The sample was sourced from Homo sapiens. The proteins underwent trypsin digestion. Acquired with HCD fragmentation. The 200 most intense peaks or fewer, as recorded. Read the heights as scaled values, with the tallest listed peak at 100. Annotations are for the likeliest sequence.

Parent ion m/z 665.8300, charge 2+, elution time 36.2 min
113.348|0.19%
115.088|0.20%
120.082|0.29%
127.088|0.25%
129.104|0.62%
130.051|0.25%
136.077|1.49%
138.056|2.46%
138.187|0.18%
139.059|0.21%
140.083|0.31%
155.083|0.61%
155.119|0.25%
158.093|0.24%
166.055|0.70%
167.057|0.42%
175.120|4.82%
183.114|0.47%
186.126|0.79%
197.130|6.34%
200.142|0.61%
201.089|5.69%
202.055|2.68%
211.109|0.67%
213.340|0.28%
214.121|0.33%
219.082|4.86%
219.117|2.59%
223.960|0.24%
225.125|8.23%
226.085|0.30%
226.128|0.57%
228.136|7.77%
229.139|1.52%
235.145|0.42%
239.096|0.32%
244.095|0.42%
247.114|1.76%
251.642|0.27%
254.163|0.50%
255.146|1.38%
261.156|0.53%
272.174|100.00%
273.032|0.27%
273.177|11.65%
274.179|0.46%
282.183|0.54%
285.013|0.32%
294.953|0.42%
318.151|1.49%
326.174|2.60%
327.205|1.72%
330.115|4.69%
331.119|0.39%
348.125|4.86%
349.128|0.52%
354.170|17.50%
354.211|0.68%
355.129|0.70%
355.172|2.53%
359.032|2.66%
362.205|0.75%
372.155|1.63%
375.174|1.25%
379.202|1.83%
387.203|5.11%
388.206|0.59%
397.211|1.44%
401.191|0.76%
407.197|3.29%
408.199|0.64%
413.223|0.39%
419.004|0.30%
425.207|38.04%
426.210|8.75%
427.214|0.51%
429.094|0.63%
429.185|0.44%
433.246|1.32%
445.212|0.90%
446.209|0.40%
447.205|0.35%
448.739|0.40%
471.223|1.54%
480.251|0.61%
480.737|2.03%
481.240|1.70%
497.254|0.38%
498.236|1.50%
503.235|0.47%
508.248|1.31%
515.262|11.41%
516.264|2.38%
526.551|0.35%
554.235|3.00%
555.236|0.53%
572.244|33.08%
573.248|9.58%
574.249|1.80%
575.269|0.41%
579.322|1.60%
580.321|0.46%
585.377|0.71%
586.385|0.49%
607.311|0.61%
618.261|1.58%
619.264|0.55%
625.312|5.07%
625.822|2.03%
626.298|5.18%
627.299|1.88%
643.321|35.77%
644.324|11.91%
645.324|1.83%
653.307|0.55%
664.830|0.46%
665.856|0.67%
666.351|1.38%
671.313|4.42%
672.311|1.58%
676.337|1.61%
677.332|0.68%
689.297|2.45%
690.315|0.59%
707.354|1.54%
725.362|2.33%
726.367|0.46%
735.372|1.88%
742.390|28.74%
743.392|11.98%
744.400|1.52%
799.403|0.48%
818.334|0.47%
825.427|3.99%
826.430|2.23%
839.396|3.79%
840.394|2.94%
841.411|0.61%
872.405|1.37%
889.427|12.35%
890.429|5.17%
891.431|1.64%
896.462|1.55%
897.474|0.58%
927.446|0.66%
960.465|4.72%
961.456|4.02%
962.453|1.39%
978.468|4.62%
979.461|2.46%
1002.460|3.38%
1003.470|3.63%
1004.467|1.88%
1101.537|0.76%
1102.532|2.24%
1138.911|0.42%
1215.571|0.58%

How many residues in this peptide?
11 amino acid residues.

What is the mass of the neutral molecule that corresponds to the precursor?
Subtract 1.00728 from the m/z and multiply the result by 2: 1329.645 Da.

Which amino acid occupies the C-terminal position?
Residue: arginine (R).

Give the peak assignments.
175.120 y1 | 272.174 y2 | 387.203 y3 | 515.262 y4 | 643.321 y5 | 742.390 y6 | 889.427 y7 | 960.465 y8 | 480.737 y8^2+ | 158.093 y1-NH3 | 254.163 y2-H2O | 255.146 y2-NH3 | 497.254 y4-H2O | 498.236 y4-NH3 | 625.312 y5-H2O | 626.298 y5-NH3 | 725.362 y6-NH3 | 825.427 y7-CH4SO | 872.405 y7-NH3 | 896.462 y8-CH4SO | 448.739 y8-CH4SO^2+ | 225.125 b2-NH3 | 354.170 b3-NH3 | 425.207 b4-NH3 | 572.244 b5-NH3 | 671.313 b6-NH3 | 200.142 internal VQ-CO | 201.089 internal EA | 219.082 internal AM[+15.9949] | 219.117 internal M[+15.9949]V-CO | 228.136 internal VQ | 244.095 internal QD | 247.114 internal M[+15.9949]V | 318.151 internal AM[+15.9949]V | 330.115 internal EAM[+15.9949]-H2O | 348.125 internal EAM[+15.9949] | 372.155 internal QQD | 375.174 internal M[+15.9949]VQ | 446.209 internal AM[+15.9949]VQ | 471.223 internal VQQD | 503.235 internal M[+15.9949]VQQ | 226.128 b2-NH3 13C | 229.139 internal VQ 13C | 273.177 y2 13C | 274.179 y2 13C2 | 331.119 internal EAM[+15.9949]-H2O 13C | 349.128 internal EAM[+15.9949] 13C | 355.172 b3-NH3 13C | 388.206 y3 13C | 426.210 b4-NH3 13C | 427.214 b4-NH3 13C2 | 481.240 y8^2+ 13C | 516.264 y4 13C | 573.248 b5-NH3 13C | 574.249 b5-NH3 13C2 | 627.299 y5-NH3 13C | 644.324 y5 13C | 645.324 y5 13C2 | 672.311 b6-NH3 13C | 726.367 y6-NH3 13C | 743.392 y6 13C | 744.400 y6 13C2 | 826.430 y7-CH4SO 13C | 890.429 y7 13C | 891.431 y7 13C2 | 897.474 y8-CH4SO 13C

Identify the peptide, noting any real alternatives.
QLEAM[+15.9949]VQQDPR
Posterior probability: 0.99

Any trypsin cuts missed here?
There are none.

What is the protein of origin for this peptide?
Trafficking protein particle complex subunit 12 (TRAPPC12, Q8WVT3), residues 676 to 686.

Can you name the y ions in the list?
y1, y2, y3, y4, y5, y6, y7 and y8.

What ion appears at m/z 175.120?
The peak at m/z 175.120 belongs to y1, i.e. the last residue (R), charge 1+.